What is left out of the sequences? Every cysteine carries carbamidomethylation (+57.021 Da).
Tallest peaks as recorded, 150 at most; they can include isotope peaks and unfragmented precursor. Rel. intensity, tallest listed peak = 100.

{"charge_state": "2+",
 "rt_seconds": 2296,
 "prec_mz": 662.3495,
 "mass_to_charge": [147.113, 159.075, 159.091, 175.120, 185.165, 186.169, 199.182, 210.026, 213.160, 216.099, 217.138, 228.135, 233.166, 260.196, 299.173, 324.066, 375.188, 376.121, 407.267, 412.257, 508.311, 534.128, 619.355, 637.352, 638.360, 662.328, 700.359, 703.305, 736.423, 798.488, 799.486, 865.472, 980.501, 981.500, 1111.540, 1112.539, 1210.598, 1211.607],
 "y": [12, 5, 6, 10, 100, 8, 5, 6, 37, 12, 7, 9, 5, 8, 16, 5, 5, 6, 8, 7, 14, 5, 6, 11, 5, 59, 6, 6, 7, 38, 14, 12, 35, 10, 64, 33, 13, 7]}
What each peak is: 147.113 is y1, 185.165 is a2, 186.169 is a2 iso1, 213.160 is b2, 260.196 is y2, 376.121 is int MDE, 407.267 is y3, 508.311 is y4, 619.355 is y5-H2O, 637.352 is y5, 638.360 is y5 iso1, 736.423 is y6, 865.472 is y7, 980.501 is y8, 981.500 is y8 iso1, 1111.540 is y9, 1112.539 is y9 iso1, 1210.598 is y10, 1211.607 is y10 iso1
First choice: LVMDEVETFLK
Estimated probability: 0.99
Modifications: none
Molecular formula: C60H98N12O19S
Theoretical neutral mass: 1322.6792 Da
Mass error: +4.0 ppm
Explained intensity: 63%
Cleavages seen: 10 of 10
Observed mass: 1322.684 Da

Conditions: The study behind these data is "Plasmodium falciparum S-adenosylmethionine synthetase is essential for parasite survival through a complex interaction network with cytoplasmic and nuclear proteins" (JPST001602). Recorded for this sample: organism: Plasmodium falciparum; strain: NF54; extract: streptavidin pull-down of biotinylated proteins; method: nanoLC-MS/MS Orbitrap Exploris 480 DDA positive mode. Proteolytic enzyme: trypsin. These are HCD spectra.